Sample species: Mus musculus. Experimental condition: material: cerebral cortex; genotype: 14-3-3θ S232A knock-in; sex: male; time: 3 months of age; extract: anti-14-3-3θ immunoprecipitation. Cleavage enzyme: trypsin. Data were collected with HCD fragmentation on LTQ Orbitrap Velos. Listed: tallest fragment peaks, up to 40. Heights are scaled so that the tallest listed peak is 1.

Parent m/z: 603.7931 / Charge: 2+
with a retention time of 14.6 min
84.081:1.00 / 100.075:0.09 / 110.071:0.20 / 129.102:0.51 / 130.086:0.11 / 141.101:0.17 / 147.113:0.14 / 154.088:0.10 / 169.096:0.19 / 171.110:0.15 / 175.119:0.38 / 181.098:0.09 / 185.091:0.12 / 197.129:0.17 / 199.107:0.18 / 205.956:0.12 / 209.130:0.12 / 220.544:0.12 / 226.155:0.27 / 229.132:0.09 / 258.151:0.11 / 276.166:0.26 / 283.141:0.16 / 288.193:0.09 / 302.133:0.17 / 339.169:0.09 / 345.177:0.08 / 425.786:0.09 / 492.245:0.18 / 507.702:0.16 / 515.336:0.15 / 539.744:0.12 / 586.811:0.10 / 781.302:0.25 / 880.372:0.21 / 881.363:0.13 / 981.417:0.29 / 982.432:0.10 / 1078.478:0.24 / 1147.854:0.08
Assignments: 175.119 -> y1 +R, 276.166 -> y2 +T, 492.245 -> y4 +SE, 781.302 -> y6 +C[Carbamidomethyl]E, 880.372 -> y7 +V, 981.417 -> y8 +T, 1078.478 -> y9 +P, 539.744 -> y9++, 226.155 -> b2 +KP, 209.130 -> b2-NH3, 84.081 -> imm. K-NH3
Proposed peptide: KPTVC[Carbamidomethyl]ESETR
Assignment confidence: 99%
Modified residues: carbamidomethylation on C5 | Monoisotopic mass: 1205.5710 Da | Matched intensity: 45% | Cleavages seen: 7 of 9 | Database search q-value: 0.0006 | Source protein: Striated muscle-specific serine/threonine-protein kinase (Speg, Q62407) | Neutral mass: 1205.572 Da | Order taken from the database: C5-E6, S7-E8